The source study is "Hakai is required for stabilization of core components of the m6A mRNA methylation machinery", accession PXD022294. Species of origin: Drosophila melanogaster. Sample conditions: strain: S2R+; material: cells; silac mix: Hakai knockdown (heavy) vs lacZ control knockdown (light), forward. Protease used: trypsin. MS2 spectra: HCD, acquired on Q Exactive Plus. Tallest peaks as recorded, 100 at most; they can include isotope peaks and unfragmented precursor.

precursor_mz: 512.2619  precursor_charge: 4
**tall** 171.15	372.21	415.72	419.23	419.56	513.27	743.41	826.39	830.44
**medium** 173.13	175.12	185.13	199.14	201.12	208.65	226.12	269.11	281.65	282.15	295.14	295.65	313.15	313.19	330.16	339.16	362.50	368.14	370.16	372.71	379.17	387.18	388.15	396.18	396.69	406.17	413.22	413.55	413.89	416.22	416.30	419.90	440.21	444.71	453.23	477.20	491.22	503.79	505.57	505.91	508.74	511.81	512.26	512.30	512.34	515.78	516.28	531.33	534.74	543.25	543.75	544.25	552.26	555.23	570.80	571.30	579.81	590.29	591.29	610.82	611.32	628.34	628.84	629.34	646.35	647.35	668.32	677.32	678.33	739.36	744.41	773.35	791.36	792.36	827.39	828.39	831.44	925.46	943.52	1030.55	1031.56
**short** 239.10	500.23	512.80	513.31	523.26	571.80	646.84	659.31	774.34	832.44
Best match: HMHAISNPQSISPDDLKR
Confidence: 0.99
Elemental formula: C86H140N28O28S; Calculated mass: 2045.0113 Da; Precursor mass error: +3.5 ppm; Cleavages seen: 15 of 17; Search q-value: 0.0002; Organism: Drosophila melanogaster; Neutral mass: 2045.018 Da; Stretches of unproven order: H1-M2, L16-K17
Annotated peaks:
173.13 internal IS-CO
175.12 y1+
185.13 internal AI
201.12 internal IS
208.65 y3++
226.12 internal PQ
239.10 b4++
269.11 b2+
295.14 internal PQS-H2O
295.65 b5++
313.15 internal PQS
330.16 b6-H2O++
339.16 b6++
372.21 y6++
372.71 y6++ M+1
387.18 b7-H2O++
388.15 b3-H2O+
396.18 b7++
396.69 b7++ M+1
406.17 b3+
415.72 y7++
416.22 y7++ M+1
416.30 y3+
419.23 y11+++
419.56 y11+++ M+1
419.90 y11+++ M+2
444.71 b8++
453.23 internal MHAI
477.20 b4+
500.23 b9-NH3++
508.74 b9++
512.26 prec++++
513.27 internal PQSIS
515.78 y9++
516.28 y9++ M+1
531.33 y4+
543.25 b10-H2O++
543.75 b10-H2O++ M+1
544.25 b10-H2O++ M+2
552.26 b10++
570.80 y10-H2O++
571.30 y10-NH3++
571.80 y10-NH3++ M+1
579.81 y10++
590.29 b5+
591.29 b5+ M+1
628.34 y11++
628.84 y11++ M+1
629.34 y11++ M+2
646.35 y5+
659.31 b6-H2O+
677.32 b6+
678.33 b6+ M+1
743.41 y6+
744.41 y6+ M+1
773.35 b7-H2O+
774.34 b7-NH3+
791.36 b7+
792.36 b7+ M+1
830.44 y7+
831.44 y7+ M+1
832.44 y7+ M+2
943.52 y8+
1030.55 y9+
1031.56 y9+ M+1